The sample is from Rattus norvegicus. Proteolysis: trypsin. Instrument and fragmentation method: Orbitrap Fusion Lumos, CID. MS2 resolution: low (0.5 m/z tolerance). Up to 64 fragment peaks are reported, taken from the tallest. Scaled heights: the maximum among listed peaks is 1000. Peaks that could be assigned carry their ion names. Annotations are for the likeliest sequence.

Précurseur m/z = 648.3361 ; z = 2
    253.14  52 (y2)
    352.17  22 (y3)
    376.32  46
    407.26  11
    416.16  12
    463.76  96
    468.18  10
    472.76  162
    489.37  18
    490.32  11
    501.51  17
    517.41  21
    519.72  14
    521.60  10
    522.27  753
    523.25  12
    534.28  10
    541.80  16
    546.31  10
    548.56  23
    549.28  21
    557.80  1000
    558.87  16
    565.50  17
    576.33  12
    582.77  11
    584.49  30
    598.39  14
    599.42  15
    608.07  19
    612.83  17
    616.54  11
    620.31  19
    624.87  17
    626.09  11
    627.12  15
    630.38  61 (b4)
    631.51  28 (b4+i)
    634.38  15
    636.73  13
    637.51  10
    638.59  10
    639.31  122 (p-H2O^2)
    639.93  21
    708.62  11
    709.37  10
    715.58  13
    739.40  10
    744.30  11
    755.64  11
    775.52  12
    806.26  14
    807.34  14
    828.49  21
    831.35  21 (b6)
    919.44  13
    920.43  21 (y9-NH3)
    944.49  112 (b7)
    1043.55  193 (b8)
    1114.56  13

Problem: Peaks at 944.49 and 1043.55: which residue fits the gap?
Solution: Delta = 99.06; match: valine (V) (residue mass 99.07).

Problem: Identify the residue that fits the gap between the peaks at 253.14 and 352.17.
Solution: For a gap of 99.03, the match is valine (V), with residue mass 99.07.

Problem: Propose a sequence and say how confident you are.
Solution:
  [TMT6plex]-EAAENSLVAY (99%)

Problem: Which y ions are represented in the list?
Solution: y2 and y3.

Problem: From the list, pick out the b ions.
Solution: b4, b6, b7 and b8.

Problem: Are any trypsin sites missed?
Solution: There are none.